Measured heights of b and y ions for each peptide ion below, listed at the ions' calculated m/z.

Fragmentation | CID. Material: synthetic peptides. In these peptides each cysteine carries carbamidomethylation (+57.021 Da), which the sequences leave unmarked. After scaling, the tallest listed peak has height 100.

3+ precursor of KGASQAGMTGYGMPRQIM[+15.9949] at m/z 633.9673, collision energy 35
186.124 | 1 <b2>,
257.161 | 2 <b3>,
279.137 | 2 <y2>,
282.152 | 1 <y4++>,
330.679 | 21 <y5++>,
344.193 | 1 <b4>,
396.199 | 7 <y6++>,
407.196 | 3 <y3>,
416.703 | 2 <b9++>,
424.710 | 9 <y7++>,
445.213 | 3 <b10++>,
472.251 | 1 <b5>,
506.241 | 4 <y8++>,
526.745 | 12 <b11++>,
534.752 | 6 <y9++>,
543.289 | 4 <b6>,
555.256 | 25 <b12++>,
563.297 | 8 <y4>,
585.276 | 9 <y10++>,
600.310 | 3 <b7>,
620.776 | 92 <b13++>,
660.350 | 100 <y5>,
669.302 | 4 <b14++>,
679.307 | 3 <y12++>,
731.350 | 4 <b8>,
747.353 | 4 <b15++>,
778.855 | 3 <y14++>,
791.390 | 7 <y6>,
811.382 | 11 <b16++>,
822.371 | 3 <y15++>,
832.398 | 5 <b9>,
848.412 | 21 <y7>,
857.889 | 2 <y16++>,
867.924 | 70 <b17++>,
886.400 | 11 <y17++>,
889.420 | 5 <b10>,
1011.475 | 2 <y8>,
1052.483 | 5 <b11>,
1068.496 | 2 <y9>,
1109.504 | 5 <b12>,
1169.544 | 1 <y10>,
1240.545 | 6 <b13>

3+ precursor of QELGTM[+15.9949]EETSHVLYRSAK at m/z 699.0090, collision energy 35
218.150 | 1 <y2>,
231.145 | 1 <y4++>,
258.108 | 4 <b2>,
305.182 | 1 <y3>,
369.219 | 4 <y6++>,
371.193 | 3 <b3>,
418.753 | 2 <y7++>,
428.214 | 2 <b4>,
461.283 | 2 <y4>,
487.283 | 6 <y8++>,
529.262 | 4 <b5>,
530.799 | 4 <y9++>,
581.322 | 19 <y10++>,
624.346 | 11 <y5>,
630.264 | 4 <b11++>,
645.844 | 21 <y11++>,
676.297 | 4 <b6>,
679.798 | 3 <b12++>,
710.365 | 26 <y12++>,
736.340 | 1 <b13++>,
737.430 | 14 <y6>,
783.883 | 49 <y13++>,
805.340 | 2 <b7>,
817.872 | 3 <b14++>,
834.406 | 25 <y14++>,
836.499 | 7 <y7>,
862.917 | 100 <y15++>,
919.459 | 79 <y16++>,
934.382 | 3 <b8>,
939.439 | 4 <b16++>,
973.558 | 1 <y8>,
974.957 | 5 <b17++>,
983.981 | 3 <y17++>,
1035.430 | 2 <b9>,
1060.590 | 1 <y9>,
1122.462 | 2 <b10>,
1161.637 | 1 <y10>,
1358.589 | 1 <b12>

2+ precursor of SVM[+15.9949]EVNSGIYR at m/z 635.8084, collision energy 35
187.108 | 1 <b2>,
298.164 | 1 <y5++>,
334.143 | 4 <b3>,
338.182 | 15 <y2>,
355.185 | 1 <y6++>,
404.719 | 1 <y7++>,
451.266 | 4 <y3>,
463.186 | 7 <b4>,
469.241 | 1 <y8++>,
508.288 | 10 <y4>,
542.758 | 100 <y9++>,
562.254 | 13 <b5>,
592.292 | 2 <y10++>,
595.320 | 15 <y5>,
676.297 | 4 <b6>,
709.363 | 44 <y6>,
763.329 | 4 <b7>,
808.431 | 14 <y7>,
820.351 | 1 <b8>,
933.435 | 6 <b9>,
937.474 | 17 <y8>,
1084.509 | 8 <y9>,
1096.498 | 2 <b10>,
1183.578 | 1 <y10>

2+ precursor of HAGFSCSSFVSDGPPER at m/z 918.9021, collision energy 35
266.125 | 1 <b3>,
304.162 | 3 <y2>,
401.214 | 1 <y3>,
413.193 | 3 <b4>,
491.198 | 3 <b9++>,
498.267 | 7 <y4>,
500.225 | 6 <b5>,
502.246 | 3 <y9++>,
540.732 | 2 <b10++>,
555.289 | 75 <y5>,
584.248 | 2 <b11++>,
589.278 | 13 <y11++>,
641.761 | 2 <b12++>,
660.256 | 13 <b6>,
669.293 | 4 <y12++>,
670.272 | 8 <b13++>,
670.315 | 8 <y6>,
712.809 | 10 <y13++>,
718.799 | 2 <b14++>,
747.288 | 6 <b7>,
757.348 | 100 <y7>,
767.325 | 3 <b15++>,
786.343 | 9 <y14++>,
814.854 | 6 <y15++>,
831.846 | 4 <b16++>,
834.320 | 4 <b8>,
850.373 | 14 <y16++>,
856.416 | 39 <y8>,
981.388 | 13 <b9>,
1003.484 | 7 <y9>,
1080.457 | 38 <b10>,
1090.516 | 10 <y10>,
1167.489 | 5 <b11>,
1177.548 | 19 <y11>,
1282.516 | 62 <b12>,
1337.579 | 7 <y12>,
1339.537 | 5 <b13>,
1424.611 | 16 <y13>,
1436.590 | 1 <b14>,
1571.679 | 5 <y14>,
1628.701 | 31 <y15>,
1662.685 | 12 <b16>,
1699.738 | 5 <y16>

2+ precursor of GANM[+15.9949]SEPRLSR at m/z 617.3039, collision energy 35
175.119 | 3 <y1>,
243.109 | 7 <b3>,
262.151 | 7 <y2>,
314.698 | 10 <y5++>,
375.235 | 13 <y3>,
379.219 | 5 <y6++>,
390.144 | 3 <b4>,
430.190 | 5 <b8++>,
477.176 | 5 <b5>,
496.253 | 25 <y8++>,
530.248 | 13 <b10++>,
531.336 | 8 <y4>,
553.275 | 100 <y9++>,
606.219 | 15 <b6>,
628.389 | 41 <y5>,
703.272 | 6 <b7>,
757.432 | 5 <y6>,
844.464 | 3 <y7>,
859.373 | 5 <b8>,
972.457 | 5 <b9>,
991.499 | 11 <y8>,
1059.489 | 21 <b10>,
1105.542 | 15 <y9>

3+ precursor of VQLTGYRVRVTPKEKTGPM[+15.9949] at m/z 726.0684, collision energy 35
228.134 | 4 <b2>,
263.106 | 11 <y2>,
275.139 | 1 <y5++>,
320.127 | 7 <y3>,
341.218 | 2 <b3>,
403.707 | 1 <y7++>,
409.730 | 1 <b7++>,
421.175 | 8 <y4>,
442.266 | 2 <b4>,
452.234 | 2 <y8++>,
459.264 | 1 <b8++>,
499.287 | 1 <b5>,
537.314 | 16 <b9++>,
549.270 | 12 <y5>,
552.292 | 2 <y10++>,
586.849 | 13 <b10++>,
630.342 | 3 <y11++>,
637.372 | 15 <b11++>,
662.351 | 13 <b6>,
678.313 | 12 <y6>,
679.877 | 9 <y12++>,
749.946 | 17 <b13++>,
806.408 | 6 <y7>,
814.468 | 27 <b14++>,
818.452 | 3 <b7>,
839.459 | 3 <y14++>,
867.970 | 2 <y15++>,
878.515 | 100 <b15++>,
903.460 | 9 <y8>,
917.520 | 3 <b8>,
918.493 | 9 <y16++>,
929.039 | 22 <b16++>,
957.550 | 94 <b17++>,
975.035 | 23 <y17++>,
1004.508 | 3 <y9>,
1006.076 | 15 <b18++>,
1103.577 | 2 <y10>,
1172.690 | 1 <b10>

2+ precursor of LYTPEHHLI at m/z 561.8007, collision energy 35
245.186 | 5 <y2>,
260.156 | 1 <y4++>,
277.155 | 30 <b2>,
324.677 | 1 <y5++>,
371.182 | 1 <b6++>,
373.203 | 14 <y6++>,
378.202 | 41 <b3>,
382.245 | 4 <y3>,
423.727 | 95 <y7++>,
439.711 | 5 <b7++>,
475.255 | 1 <b4>,
496.253 | 56 <b8++>,
505.259 | 38 <y8++>,
519.304 | 10 <y4>,
604.298 | 2 <b5>,
648.346 | 3 <y5>,
741.357 | 2 <b6>,
745.399 | 100 <y6>,
846.447 | 59 <y7>,
878.416 | 8 <b7>,
991.500 | 1 <b8>,
1009.510 | 3 <y8>